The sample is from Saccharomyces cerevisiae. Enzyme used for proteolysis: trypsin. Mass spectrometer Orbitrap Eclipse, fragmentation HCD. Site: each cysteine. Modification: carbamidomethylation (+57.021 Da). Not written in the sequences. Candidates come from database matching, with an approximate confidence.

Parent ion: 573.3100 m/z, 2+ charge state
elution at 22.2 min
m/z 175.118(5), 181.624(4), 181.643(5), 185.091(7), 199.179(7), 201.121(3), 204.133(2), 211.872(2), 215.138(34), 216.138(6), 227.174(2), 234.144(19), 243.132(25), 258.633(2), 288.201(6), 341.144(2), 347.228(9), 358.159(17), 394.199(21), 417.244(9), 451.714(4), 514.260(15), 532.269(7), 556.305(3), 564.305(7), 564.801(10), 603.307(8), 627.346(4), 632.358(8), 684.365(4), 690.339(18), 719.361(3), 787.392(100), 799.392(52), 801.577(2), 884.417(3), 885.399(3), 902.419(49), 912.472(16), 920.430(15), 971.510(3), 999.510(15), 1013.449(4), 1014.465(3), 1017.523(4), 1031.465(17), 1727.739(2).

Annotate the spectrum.
234.144 (y_2+) | 347.228 (y_3+) | 358.159 (IED internal) | 514.260 (b_4+) | 564.305 (precursor-H2O++) | 564.801 (precursor-NH3++) | 627.346 (b_5+) | 632.358 (y_6+) | 684.365 (b_6+) | 799.392 (b_7+) | 912.472 (b_8+) | 971.510 (y_9-H2O+) | 999.510 (b_9+)

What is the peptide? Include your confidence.
RIEDIGDLSK (99%)

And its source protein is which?
Protein EGO2 (EGO2, Q3E830), residues 31 to 40.

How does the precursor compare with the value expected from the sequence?
Against the calculated m/z of 573.3117, the error is -2.9 ppm.